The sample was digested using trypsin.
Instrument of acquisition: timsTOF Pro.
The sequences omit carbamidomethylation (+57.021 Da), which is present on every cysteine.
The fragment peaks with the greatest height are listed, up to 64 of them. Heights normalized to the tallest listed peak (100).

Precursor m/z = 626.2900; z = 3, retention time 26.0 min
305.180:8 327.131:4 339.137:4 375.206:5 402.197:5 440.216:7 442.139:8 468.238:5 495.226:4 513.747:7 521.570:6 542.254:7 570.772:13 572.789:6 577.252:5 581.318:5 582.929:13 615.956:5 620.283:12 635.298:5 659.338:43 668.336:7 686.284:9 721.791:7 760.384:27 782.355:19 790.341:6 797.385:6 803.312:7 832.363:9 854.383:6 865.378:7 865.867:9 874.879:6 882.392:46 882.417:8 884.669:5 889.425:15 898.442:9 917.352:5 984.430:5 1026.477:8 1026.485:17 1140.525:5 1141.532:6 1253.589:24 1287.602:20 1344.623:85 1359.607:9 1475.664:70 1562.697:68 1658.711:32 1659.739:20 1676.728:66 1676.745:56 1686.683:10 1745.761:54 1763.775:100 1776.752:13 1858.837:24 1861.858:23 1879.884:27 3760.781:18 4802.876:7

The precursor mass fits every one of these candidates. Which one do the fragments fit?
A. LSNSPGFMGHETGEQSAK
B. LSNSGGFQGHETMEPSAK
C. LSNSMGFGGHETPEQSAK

LSNSMGFGGHETPEQSAK, choice C. Looking at matched b and y ions, we get 9 for A, 9 for B and 19 for C.

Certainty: high, 99%
Annotated peaks:
1763.775: y17
1344.623: y13
1475.664: y14
1562.697: y15
1676.728: y16
1745.761: y17-H2O
882.392: y17²⁺
659.338: y6
1658.711: y16-H2O
760.384: y7
1659.739: b16
1287.602: y12
1026.485: y9
889.425: y8
570.772: y11²⁺
620.283: p-H2O³⁺
865.867: b17²⁺
305.180: y3
542.254: y10²⁺
513.747: y9²⁺
1141.532: y11 M+1
521.570: y15³⁺
402.197: b4
1140.525: y11
635.298: y12-H2O²⁺